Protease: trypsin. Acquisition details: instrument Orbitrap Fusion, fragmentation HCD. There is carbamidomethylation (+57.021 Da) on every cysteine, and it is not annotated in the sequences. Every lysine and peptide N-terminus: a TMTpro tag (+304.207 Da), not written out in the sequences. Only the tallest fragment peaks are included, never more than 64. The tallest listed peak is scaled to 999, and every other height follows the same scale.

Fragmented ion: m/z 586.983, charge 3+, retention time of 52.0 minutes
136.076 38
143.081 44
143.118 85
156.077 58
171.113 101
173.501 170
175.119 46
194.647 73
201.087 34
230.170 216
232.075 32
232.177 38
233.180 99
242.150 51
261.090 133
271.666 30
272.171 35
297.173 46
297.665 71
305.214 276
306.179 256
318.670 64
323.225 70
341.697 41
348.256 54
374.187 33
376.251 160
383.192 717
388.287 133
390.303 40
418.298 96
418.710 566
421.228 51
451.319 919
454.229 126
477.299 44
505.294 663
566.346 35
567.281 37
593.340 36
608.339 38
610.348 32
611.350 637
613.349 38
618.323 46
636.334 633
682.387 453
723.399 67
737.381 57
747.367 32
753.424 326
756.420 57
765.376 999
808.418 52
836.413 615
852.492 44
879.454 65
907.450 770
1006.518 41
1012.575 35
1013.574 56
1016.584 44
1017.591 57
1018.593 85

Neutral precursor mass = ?
1757.927 Da, calculated as (m/z − 1.00728) × 3.

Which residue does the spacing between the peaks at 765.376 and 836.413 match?
Difference 71.037, in line with alanine (A) (residue mass 71.037).

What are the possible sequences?
AEMEAAVAACK
How sure: high, 99%
Other contenders: none found

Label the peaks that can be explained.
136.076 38 ?
143.081 44 internal AA
143.118 85 internal AV-28
156.077 58 ?
171.113 101 internal AV
173.501 170 ?
175.119 46 ?
194.647 73 ?
201.087 34 internal EA
230.170 216 ?
232.075 32 internal AC
232.177 38 ?
233.180 99 ?
242.150 51 internal AAV
261.090 133 internal EM
271.666 30 ?
272.171 35 ?
297.173 46 ?
297.665 71 y2-17(2+)
305.214 276 tag ion
306.179 256 y2(2+)
318.670 64 ?
323.225 70 ?
341.697 41 y3(2+)
348.256 54 a1
374.187 33 ?
376.251 160 b1
383.192 717 ?
388.287 133 ?
390.303 40 ?
418.298 96 ?
418.710 566 ?
421.228 51 ?
451.319 919 y1
454.229 126 ?
477.299 44 a2
505.294 663 b2
566.346 35 ?
567.281 37 ?
593.340 36 y2-18
608.339 38 a3
610.348 32 ?
611.350 637 y2
613.349 38 ?
618.323 46 b3-18
636.334 633 b3
682.387 453 y3
723.399 67 ?
737.381 57 a4
747.367 32 b4-18
753.424 326 y4
756.420 57 ?
765.376 999 b4
808.418 52 a5
836.413 615 b5
852.492 44 y5
879.454 65 a6
907.450 770 b6
1006.518 41 b7
1012.575 35 ?
1013.574 56 ?
1016.584 44 ?
1017.591 57 ?
1018.593 85 ?

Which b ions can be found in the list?
b1, b2, b3, b4, b5, b6 and b7.

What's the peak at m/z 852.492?
The ion at m/z 852.492 is y5, corresponding to the last 5 residues (VAACK), charge 1+.